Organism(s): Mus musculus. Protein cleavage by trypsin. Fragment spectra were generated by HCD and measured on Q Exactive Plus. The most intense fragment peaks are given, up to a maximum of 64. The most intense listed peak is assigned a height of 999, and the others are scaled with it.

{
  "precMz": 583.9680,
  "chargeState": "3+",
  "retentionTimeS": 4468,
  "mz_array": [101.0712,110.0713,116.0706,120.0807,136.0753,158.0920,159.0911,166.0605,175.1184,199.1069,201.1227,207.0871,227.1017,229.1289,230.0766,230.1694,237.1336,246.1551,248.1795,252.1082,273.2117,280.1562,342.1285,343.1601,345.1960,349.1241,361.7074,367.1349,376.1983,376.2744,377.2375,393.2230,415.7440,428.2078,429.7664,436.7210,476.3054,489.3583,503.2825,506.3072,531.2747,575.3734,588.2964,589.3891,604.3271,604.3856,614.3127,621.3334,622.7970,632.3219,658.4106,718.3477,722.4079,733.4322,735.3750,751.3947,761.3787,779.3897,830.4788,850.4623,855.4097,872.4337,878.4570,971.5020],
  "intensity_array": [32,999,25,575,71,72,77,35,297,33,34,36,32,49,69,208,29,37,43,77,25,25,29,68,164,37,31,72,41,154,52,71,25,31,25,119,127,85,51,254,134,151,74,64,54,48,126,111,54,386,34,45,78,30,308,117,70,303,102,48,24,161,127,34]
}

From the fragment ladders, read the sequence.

The neutral mass is 1748.882 Da for the 3+ precursor at m/z 583.9680.

From a start of water plus a proton (19.018), the y ions read from the C-terminal end:
y1 175.1184: +156.1006 = R
y2 246.1551: +71.0367 = A
y3 393.2230: +147.0679 = F
y4 506.3072: +113.0842 = L/I
y5 621.3334: +115.0262 = D
y6 735.3750: +114.0416 = N
y7 872.4337: +137.0587 = H
y8 971.5020: +99.0683 = V
How far from the last y ion to MH+? 778.39 = residues not identified by this step

b ladder, starting at 1.007 for a proton, read from the N-terminus:
b1 345.1960: +344.1887 = D with the terminal +229.16
b2 531.2747: +186.0787 = W
b3 632.3219: +101.0472 = T
b4 779.3897: +147.0678 = F
b5 878.4570: +99.0673 = V

Match: (+229.16)-DWTFVHNDIFAR, calculated mass 1748.884 Da. The ladders do not distinguish L from I.

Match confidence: 99%
Fragment matches: {"immonium H": 110.0713, "immonium F": 120.0807, "b3": 632.3219, "y6": 735.3750, "b4": 779.3897, "y1": 175.1184, "y4": 506.3072, "tag ion": 230.1694, "b1": 345.1960, "y7": 872.4337, "b2": 531.2747, "b5": 878.4570, "b3-H2O": 614.3127, "y7^2": 436.7210, "a4": 751.3947, "y5": 621.3334, "immonium W": 159.0911, "internal HN": 252.1082, "y1-NH3": 158.0920, "internal HND": 367.1349, "y3": 393.2230, "b4-H2O": 761.3787, "internal ND": 230.0766, "internal NDI": 343.1601, "b8^2": 622.7970, "a3": 604.3271, "a2": 503.2825, "y2-NH3": 229.1289, "a5": 850.4623, "y6-NH3": 718.3477, "y3-NH3": 376.1983, "y2": 246.1551, "y8": 971.5020, "y7-NH3^2": 428.2078, "internal VH": 237.1336, "y7-NH3": 855.4097}